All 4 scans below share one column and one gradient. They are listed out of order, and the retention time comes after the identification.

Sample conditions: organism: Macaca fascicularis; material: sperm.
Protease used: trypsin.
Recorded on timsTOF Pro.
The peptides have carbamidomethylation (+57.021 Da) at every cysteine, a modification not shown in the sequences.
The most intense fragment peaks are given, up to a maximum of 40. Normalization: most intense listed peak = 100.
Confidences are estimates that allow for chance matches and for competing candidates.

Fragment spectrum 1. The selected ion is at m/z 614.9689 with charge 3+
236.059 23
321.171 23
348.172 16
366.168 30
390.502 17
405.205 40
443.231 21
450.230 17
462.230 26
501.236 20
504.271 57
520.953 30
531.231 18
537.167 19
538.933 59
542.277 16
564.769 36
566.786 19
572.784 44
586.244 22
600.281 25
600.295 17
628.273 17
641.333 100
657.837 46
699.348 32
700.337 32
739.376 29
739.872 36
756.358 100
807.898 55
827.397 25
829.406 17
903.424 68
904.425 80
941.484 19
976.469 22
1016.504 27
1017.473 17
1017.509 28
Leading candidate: DIHYGLQLFDHVTER
How sure: confident, 99%
Fragment annotation: 756.36 (y6), 641.33 (y5), 903.42 (y7), 538.93 (y13+++), 504.27 (y4), 807.90 (y13++), 657.84 (y11++), 572.78 (y9++), 405.21 (y3), 739.87 (y12++ isotope), 699.35 (b6), 366.17 (b3), 739.38 (y12++), 1017.51 (y8 isotope), 1016.50 (y8), 462.23 (b8-NH3++), 827.40 (b7), 321.17 (y5++)
Elution time: 48.7 minutes

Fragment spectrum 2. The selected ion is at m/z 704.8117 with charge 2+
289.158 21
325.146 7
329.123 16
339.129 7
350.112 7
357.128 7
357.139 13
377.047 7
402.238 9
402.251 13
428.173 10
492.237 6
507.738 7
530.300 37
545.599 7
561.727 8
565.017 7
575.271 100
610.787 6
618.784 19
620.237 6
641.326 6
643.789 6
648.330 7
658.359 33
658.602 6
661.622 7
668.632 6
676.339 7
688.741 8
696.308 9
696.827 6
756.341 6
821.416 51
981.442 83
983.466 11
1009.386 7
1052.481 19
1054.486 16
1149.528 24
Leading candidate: DGSPACYQQLNR
How sure: confident, 99%
Fragment annotation: 575.27 (y9++), 981.44 (y7), 821.42 (y6), 530.30 (y4), 658.36 (y5), 1149.53 (y9), 289.16 (y2), 618.78 (y10++), 1052.48 (y8), 329.12 (int. PAC), 357.14 (b4), 428.17 (b5), 696.31 (parent-NH3++), 402.24 (y3), 339.13 (b4-H2O), 641.33 (y5-NH3)
Elution time: 13.1 minutes

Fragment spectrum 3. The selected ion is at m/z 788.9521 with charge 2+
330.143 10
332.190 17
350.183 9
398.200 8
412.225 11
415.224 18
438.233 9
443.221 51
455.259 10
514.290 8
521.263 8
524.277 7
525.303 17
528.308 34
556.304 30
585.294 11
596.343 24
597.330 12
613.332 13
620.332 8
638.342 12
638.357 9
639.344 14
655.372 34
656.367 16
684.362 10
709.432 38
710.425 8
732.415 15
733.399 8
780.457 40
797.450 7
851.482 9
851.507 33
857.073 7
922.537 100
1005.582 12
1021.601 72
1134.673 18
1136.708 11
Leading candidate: ISNQLVAAALALHQK
How sure: confident, 99%
Fragment annotation: 922.54 (y9), 1021.60 (y10), 443.22 (b4), 780.46 (parent-NH3++), 709.43 (y6), 655.37 (b6), 528.31 (a5), 851.51 (y8), 556.30 (b5), 596.34 (y5), 1134.67 (y11), 415.22 (a4), 525.30 (y4), 732.42 (y14++), 412.23 (y3), 455.26 (int. NQLV), 638.36 (b6-NH3), 797.45 (b8)
Elution time: 42.6 minutes

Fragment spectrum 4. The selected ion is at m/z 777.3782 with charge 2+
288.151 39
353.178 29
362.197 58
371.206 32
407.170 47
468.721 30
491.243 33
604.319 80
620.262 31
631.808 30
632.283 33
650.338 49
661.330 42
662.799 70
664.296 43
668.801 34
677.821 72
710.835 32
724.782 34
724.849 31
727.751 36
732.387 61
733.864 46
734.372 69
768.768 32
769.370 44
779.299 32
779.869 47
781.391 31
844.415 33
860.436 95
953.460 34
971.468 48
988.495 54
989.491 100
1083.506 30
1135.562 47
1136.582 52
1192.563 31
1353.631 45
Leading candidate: SLSMFQQQLEQSK
How sure: confident, 99%
Fragment annotation: 860.44 (y7), 604.32 (y5), 734.37 (y12++ isotope), 732.39 (y6), 362.20 (y3), 988.50 (y8), 971.47 (y8-NH3), 407.17 (int. MFQ), 1135.56 (y9), 733.86 (y12++), 1353.63 (y11), 288.15 (b3), 668.80 (y11-NH3++), 491.24 (y4), 724.85 (y12-H2O++), 1192.56 (b10)
Elution time: 36.1 minutes